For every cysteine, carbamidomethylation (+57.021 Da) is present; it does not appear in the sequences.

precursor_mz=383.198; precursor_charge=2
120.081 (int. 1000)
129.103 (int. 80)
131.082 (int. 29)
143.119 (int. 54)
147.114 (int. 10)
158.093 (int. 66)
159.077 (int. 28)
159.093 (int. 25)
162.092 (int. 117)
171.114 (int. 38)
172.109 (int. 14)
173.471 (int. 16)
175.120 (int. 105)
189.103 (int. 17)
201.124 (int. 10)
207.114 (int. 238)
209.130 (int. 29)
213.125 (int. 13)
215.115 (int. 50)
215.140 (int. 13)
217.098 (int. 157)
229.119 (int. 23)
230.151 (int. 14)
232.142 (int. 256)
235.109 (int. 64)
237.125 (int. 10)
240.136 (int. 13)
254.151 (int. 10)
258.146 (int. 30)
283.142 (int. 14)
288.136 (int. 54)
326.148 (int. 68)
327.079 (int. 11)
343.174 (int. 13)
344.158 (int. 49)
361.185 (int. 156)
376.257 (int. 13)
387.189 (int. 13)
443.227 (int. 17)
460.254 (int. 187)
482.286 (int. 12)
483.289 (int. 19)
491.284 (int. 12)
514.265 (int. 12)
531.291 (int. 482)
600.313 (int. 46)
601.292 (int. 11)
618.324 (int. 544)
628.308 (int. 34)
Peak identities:
120.081	immonium F
131.082	internal SA-CO
143.119	internal AV-CO
158.093	y1-NH3
159.077	internal SA
171.114	internal AV
175.120	y1
201.124	internal VE-CO
207.114	a2
215.115	y2-NH3
217.098	b2-H2O
229.119	internal VE
232.142	y2
235.109	b2
240.136	internal SAV-H2O
258.146	internal SAV
288.136	b3-H2O
343.174	y3-H2O
344.158	y3-NH3
361.185	y3
387.189	internal SAVE
443.227	y4-NH3
460.254	y4
514.265	y5-NH3
531.291	y5
600.313	y6-H2O
601.292	y6-NH3
618.324	y6
Assignment: FSAVEGR - 0.99
Mods: none
Molecular formula: C33H52N10O11
Monoisotopic mass: 764.3817 Da
Cleavages seen: 6 of 6
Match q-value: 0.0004
From protein: Putative hydroxylamine oxidoreductase hao (hao_2, A0A2C9CG41)
Measured neutral mass: 764.381 Da
Order not shown by the fragments: none

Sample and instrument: The sample originates from Candidatus Kuenenia stuttgartensis. The sample: run type: fraction series; strain: CSTR1; material: cell extract; extract: size exclusion fraction F4 (0.5 mL); fraction: F4. The peptides come from proteins digested with trypsin. Instrument and fragmentation method: Orbitrap Fusion, HCD.